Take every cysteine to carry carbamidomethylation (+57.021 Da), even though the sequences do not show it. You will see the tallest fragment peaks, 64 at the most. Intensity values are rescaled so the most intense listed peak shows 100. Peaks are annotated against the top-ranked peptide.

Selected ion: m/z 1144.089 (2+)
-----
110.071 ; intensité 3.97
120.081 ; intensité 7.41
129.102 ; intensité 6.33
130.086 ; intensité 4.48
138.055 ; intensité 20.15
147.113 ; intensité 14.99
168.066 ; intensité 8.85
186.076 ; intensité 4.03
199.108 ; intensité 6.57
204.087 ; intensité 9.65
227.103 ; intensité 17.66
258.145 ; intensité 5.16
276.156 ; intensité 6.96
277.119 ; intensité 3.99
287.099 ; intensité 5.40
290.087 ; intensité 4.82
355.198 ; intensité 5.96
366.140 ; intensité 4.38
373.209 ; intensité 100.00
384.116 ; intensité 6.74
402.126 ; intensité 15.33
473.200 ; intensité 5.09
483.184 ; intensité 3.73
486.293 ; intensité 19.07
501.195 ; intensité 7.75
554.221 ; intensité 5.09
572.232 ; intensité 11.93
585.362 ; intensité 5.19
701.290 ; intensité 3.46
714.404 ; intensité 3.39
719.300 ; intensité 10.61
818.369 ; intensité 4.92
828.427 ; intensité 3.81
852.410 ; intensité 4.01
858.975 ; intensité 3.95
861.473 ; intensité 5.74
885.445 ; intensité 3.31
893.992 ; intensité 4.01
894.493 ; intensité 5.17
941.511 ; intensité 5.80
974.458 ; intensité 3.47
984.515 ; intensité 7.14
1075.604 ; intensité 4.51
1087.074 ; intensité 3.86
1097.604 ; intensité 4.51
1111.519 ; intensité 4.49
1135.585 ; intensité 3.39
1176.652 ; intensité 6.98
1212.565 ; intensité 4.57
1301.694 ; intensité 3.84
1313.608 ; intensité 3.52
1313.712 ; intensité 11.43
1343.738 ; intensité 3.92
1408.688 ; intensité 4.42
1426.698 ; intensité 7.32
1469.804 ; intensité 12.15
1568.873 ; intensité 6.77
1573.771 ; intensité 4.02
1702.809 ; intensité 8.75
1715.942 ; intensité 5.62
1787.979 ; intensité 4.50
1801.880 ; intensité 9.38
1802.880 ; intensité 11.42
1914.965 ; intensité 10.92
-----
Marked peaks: {"y1 +K": 147.113, "y2 +E": 276.156, "y3 +P": 373.209, "y4 +L": 486.293, "y5 +V": 585.362, "y6 +E": 714.404, "y7 +F": 861.473, "y9 +TI": 1075.604, "y10 +T": 1176.652, "y11 +H": 1313.712, "y12 +K(+27.99)": 1469.804, "y13 +V": 1568.873, "y14 +F": 1715.942, "y15 2+ +A": 893.992, "b4": 287.099, "b5 +D": 402.126, "b6 +V": 501.195, "b7 +A": 572.232, "b8 +F": 719.300, "b9 +V": 818.369, "b10 +K(+27.99)": 974.458, "b11 +H": 1111.519, "b12 +T": 1212.565, "b13 +T": 1313.608, "b14 +I": 1426.698, "b15 +F": 1573.771, "b16 +E": 1702.809, "b17 +V": 1801.880, "b18 +L": 1914.965, "y1-H2O": 129.102, "y1-NH3": 130.086, "y2-H2O": 258.145, "y3-H2O": 355.198, "b5-H2O": 384.116, "b6-H2O": 483.184, "b7-H2O": 554.221, "b8-H2O": 701.290, "b14-H2O": 1408.688, "a6": 473.200, "internal-PE-CO": 199.108, "internal-PE": 227.103, "internal-FE": 277.119, "Imm-H": 110.071, "Imm-F": 120.081, "y15 2+ 13C": 894.493, "b17 13C": 1802.880}
Peptide candidates:
#1 DGGGDVAFVK(+27.99)HTTIFEVLPEK (highly likely, 90%)
PTMs: formylation on K10
Molecular formula: C104H159N25O33
Calculated monoisotopic mass: 2286.1532 Da
Intensity explained: 80%
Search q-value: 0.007
Observed mass: 2286.163 Da

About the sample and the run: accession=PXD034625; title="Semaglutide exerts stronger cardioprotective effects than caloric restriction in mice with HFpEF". The biological source of the sample is Mus musculus. Conditions of this sample: material: blood plasma. The proteins underwent trypsin digestion. Fragmented by HCD.